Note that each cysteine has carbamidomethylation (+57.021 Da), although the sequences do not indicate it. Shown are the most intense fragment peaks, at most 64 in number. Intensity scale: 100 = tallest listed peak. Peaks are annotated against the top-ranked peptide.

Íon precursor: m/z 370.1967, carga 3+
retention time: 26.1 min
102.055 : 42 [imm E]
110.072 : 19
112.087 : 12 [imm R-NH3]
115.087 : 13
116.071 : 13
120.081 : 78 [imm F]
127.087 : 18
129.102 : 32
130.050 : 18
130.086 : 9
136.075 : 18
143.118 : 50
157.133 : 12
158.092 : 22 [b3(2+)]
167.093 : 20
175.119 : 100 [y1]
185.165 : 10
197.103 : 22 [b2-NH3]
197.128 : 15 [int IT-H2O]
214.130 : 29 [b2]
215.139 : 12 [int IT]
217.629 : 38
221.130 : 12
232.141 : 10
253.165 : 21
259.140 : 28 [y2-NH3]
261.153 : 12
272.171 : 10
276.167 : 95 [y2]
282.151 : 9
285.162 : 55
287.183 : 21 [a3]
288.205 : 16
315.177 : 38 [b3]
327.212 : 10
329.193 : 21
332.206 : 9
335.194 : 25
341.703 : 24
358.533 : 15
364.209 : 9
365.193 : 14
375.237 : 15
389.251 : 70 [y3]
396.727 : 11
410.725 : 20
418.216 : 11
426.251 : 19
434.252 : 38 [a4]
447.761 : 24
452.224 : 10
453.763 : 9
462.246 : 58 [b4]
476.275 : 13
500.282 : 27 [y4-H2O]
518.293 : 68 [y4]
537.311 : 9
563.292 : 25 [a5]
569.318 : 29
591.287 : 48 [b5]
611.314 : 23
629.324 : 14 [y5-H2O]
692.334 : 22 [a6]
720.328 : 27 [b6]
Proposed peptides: {"GRTFEEITR": "99%"}
Formula: C47H77N15O16
Cleavages seen: 7 of 8
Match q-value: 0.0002
Observed mass: 1107.568 Da

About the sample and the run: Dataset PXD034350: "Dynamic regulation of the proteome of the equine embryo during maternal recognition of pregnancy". The biological material was derived from Equus caballus. Recorded for this sample: material: embryo (conceptus). For digestion, trypsin was used. Fragmentation by HCD; spectra measured on Q Exactive HF.